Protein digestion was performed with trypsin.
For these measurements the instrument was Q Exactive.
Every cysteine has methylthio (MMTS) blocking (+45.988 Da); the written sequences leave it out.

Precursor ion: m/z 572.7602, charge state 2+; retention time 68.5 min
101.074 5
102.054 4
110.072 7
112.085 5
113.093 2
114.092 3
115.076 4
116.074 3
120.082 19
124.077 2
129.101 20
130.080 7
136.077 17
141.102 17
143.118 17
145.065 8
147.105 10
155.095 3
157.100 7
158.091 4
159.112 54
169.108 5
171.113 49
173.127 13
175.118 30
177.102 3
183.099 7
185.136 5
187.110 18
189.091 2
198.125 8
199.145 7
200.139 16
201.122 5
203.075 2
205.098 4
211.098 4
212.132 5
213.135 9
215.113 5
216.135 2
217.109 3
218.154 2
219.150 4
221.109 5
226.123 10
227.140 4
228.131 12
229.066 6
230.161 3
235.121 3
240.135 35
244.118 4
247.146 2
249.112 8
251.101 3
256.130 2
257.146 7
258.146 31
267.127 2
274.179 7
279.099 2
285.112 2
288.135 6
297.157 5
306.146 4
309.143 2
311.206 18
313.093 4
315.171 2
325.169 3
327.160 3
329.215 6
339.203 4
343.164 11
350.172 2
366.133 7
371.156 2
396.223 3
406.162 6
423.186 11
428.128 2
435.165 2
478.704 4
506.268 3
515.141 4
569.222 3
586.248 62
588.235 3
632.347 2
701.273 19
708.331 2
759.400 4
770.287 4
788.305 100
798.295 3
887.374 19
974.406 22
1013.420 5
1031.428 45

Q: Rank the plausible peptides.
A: LGSVSDYCVR, probability 99%

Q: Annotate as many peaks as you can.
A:
m/z 788.305: y6
m/z 586.248: y4
m/z 159.112: int(SV-28)
m/z 171.113: b2
m/z 1031.428: y9
m/z 240.135: b3-18
m/z 258.146: b3
m/z 175.118: y1
m/z 974.406: y8
m/z 701.273: y5
m/z 887.374: y7
m/z 187.110: int(SV)
m/z 136.077: imm. Y
m/z 143.118: a2
m/z 423.186: y3
m/z 406.162: y3-17
m/z 1013.420: y9-18
m/z 339.203: b4-18
m/z 158.091: y1-17
m/z 478.704: y8-18(2+)
m/z 569.222: y4-17
m/z 251.101: int(DY-28)
m/z 279.099: int(DY)